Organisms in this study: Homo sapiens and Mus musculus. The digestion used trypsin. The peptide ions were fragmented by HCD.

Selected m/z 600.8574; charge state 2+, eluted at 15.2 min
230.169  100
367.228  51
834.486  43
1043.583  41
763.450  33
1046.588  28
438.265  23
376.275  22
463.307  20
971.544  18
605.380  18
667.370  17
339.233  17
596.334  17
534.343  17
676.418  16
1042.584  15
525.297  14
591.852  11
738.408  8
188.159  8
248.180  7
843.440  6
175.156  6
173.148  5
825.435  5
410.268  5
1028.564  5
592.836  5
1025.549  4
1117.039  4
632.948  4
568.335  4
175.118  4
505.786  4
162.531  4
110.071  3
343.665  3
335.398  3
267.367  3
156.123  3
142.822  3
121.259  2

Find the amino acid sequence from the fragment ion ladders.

The precursor is at m/z 600.8574, its charge is 2+, and its neutral mass is 1199.700 Da.

From the C-terminus, the y series, with water plus one proton (19.018) as its origin:
y1 376.275: +357.257 = K(+229.16)
y2 463.307: +87.032 = S
y3 534.343: +71.036 = A
y4 605.380: +71.037 = A
y5 676.418: +71.038 = A
y6 763.450: +87.032 = S
y7 834.486: +71.036 = A
Step from the final y ion to the whole peptide (MH+): 366.22 = H with the terminal +229.16

b ions read from the N-terminal end; the starting point is a proton (1.007):
b1 367.228: +366.221 = H with the terminal +229.16
b2 438.265: +71.037 = A
b3 525.297: +87.032 = S
b4 596.334: +71.037 = A
b5 667.370: +71.036 = A
b6 738.408: +71.038 = A
b7 825.435: +87.027 = S
Delta mass, final b ion to full peptide (MH+ minus water): 357.26 = K(+229.16)

The assignment is [TMT6plex]-HASAAASK[TMT6plex], and calculation gives its mass as 1199.703 Da.

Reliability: 0.99
What each peak is: 376.28 -> y1, 463.31 -> y2, 534.34 -> y3, 605.38 -> y4, 676.42 -> y5, 763.45 -> y6, 834.49 -> y7, 367.23 -> b1, 438.27 -> b2, 525.30 -> b3, 596.33 -> b4, 667.37 -> b5, 738.41 -> b6, 825.44 -> b7, 339.23 -> a1, 410.27 -> a2, 568.34 -> a4, 591.85 -> parent-H2O²⁺, 110.07 -> immonium H, 230.17 -> cleaved tag